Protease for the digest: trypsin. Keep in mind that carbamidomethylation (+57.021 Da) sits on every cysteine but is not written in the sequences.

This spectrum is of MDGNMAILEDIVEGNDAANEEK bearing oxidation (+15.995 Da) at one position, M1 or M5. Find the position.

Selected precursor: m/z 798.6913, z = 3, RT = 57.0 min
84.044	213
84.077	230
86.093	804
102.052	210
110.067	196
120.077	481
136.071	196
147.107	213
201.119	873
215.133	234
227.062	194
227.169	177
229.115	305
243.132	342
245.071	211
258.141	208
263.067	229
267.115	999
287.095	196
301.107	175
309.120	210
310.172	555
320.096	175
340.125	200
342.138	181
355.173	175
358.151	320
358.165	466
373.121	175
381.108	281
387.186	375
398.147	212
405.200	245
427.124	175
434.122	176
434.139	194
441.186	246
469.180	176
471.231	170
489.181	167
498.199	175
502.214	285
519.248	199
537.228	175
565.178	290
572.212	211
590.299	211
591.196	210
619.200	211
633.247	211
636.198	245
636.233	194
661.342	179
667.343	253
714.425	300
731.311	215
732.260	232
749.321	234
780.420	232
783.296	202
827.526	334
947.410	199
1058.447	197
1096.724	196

b2+ at 263.067, b3+ at 320.096 and b4+ at 434.139 can be matched with the modification on M1, but not with it on M5. The residue carrying it is M1: M(ox)DGNMAILEDIVEGNDAANEEK.

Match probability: 95%
Peaks accounted for:
ion	m/z
immonium E-H2O	84.044
y1+	147.107
y2-H2O+	258.141
b2+	263.067
b3+	320.096
int. LED	358.165
y3-H2O+	387.186
y3+	405.200
b4+	434.139
y4-NH3+	502.214
y4+	519.248
b5+	565.178
b6-CH4SO+	572.212
y5+	590.299
b6-NH3+	619.200
b6+	636.198
y6+	661.342
b7-H2O+	731.311
b7-NH3+	732.260
b7+	749.321
y9+	947.410
y10-H2O+	1058.447